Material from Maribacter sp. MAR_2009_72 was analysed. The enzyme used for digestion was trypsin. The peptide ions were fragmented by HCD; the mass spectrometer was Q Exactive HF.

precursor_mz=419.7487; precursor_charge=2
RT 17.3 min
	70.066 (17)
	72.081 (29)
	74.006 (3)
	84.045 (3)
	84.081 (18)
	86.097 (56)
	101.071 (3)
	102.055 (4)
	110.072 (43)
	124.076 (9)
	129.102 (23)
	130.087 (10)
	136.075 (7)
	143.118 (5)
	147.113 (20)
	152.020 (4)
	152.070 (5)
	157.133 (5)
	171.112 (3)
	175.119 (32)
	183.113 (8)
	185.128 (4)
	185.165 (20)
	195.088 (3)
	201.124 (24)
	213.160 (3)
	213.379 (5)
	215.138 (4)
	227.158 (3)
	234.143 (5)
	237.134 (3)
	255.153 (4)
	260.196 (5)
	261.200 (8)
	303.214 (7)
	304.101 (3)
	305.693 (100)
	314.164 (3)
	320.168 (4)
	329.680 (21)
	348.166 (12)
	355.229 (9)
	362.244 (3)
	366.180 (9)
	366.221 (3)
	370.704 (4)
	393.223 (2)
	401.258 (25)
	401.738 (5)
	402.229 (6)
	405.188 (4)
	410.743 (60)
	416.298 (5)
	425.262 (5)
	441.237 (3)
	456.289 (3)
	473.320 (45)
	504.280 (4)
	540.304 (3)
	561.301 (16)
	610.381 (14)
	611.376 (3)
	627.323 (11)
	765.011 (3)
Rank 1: DLHGIRK (confidence 50%); alternatively DIHGLRK (confidence 50%)
Observed mass: 837.483 Da
Labelled peaks for the leading candidate: 147.11 = y(1) | 303.21 = y(2) | 416.30 = y(3) | 473.32 = y(4) | 610.38 = y(5) | 305.69 = y(5)^2 | 366.18 = b(3) | 129.10 = y(1)-18 | 130.09 = y(1)-17 | 456.29 = y(4)-17 | 348.17 = b(3)-18 | 405.19 = b(4)-18 | 201.12 = a(2) | 410.74 = parent-18^2 | 143.12 = internal-GI-28 | 171.11 = internal-GI | 195.09 = internal-HG | 84.08 = K-17 immonium | 86.10 = L/I immonium | 110.07 = H immonium